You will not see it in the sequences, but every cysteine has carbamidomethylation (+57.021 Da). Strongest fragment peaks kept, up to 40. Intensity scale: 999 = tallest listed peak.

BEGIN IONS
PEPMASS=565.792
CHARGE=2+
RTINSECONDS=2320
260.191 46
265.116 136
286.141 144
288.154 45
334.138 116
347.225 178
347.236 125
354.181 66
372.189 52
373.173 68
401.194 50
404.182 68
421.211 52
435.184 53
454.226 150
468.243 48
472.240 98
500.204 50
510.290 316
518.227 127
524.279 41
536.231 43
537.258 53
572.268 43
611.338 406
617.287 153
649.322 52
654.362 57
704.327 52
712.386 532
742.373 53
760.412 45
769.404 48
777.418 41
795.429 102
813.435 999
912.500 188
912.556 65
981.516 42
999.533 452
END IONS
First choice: MSVTTTYSLK
Certainty: 99%
Could also be: -
Modified residues: none; Formula: C49H83N11O17S; Share of listed intensity explained: 62%; Precursor neutral mass: 1129.569 Da; Residues the ladder does not order: S8-K10
Interpreted peaks: 265.116 is internal TY; 288.154 is internal SVT; 347.225 is y3; 510.290 is y4; 611.338 is y5; 712.386 is y6; 795.429 is y7-H2O; 813.435 is y7; 912.500 is y8; 981.516 is y9-H2O; 999.533 is y9

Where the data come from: For digestion, trypsin was used. What were the spectra measured on? timsTOF Pro.